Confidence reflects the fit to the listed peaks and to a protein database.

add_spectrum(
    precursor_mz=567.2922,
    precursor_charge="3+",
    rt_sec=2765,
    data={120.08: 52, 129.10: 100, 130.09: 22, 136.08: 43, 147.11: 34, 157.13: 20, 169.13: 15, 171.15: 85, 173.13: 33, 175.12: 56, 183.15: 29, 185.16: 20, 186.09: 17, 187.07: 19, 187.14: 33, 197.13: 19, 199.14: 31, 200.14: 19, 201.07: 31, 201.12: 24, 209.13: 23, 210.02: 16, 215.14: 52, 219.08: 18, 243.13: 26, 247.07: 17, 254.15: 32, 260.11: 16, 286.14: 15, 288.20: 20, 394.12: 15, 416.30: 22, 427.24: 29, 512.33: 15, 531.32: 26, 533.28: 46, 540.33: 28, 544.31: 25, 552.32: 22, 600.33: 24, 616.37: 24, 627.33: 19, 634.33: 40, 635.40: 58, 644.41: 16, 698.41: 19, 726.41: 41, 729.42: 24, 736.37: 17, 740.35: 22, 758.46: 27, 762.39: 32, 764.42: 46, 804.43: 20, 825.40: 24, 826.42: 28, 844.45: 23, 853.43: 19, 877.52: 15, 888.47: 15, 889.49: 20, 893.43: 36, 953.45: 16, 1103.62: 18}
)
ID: RAAQLC(+125.05)GAGMAAVVEK
Chance of being right: 0.90
Mods: N-ethylmaleimide on C6 | Chemical formula: C71H122N22O22S2 | Calculated mass: 1698.8545 Da | Precursor mass error: +0.1 ppm | Explained intensity: 17% | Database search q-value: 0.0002 | Protein match: Hexokinase-1 (Hk1, P05708) | Position in protein: 829-844 | Taxon: Rattus norvegicus | Precursor neutral mass: 1698.855 Da | Order not shown by the fragments: R1-Q4, C6-G7, A11-E15
Fragment assignments: 129.10 y1-H2O; 130.09 y1-NH3; 147.11 y1; 427.24 b4; 512.33 a5; 540.33 b5; 616.37 y6; 804.43 y8; 825.40 b7; 953.45 b9

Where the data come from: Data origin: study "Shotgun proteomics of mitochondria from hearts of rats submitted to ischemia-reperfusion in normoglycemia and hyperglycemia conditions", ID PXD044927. Taxonomy: Rattus norvegicus. The sample: material: cardiac mitochondria; treatment: ex vivo ischemia-reperfusion; medium: hyperglycemic Krebs-Henseleit buffer. The proteins were cleaved with trypsin. Measured on Q Exactive HF.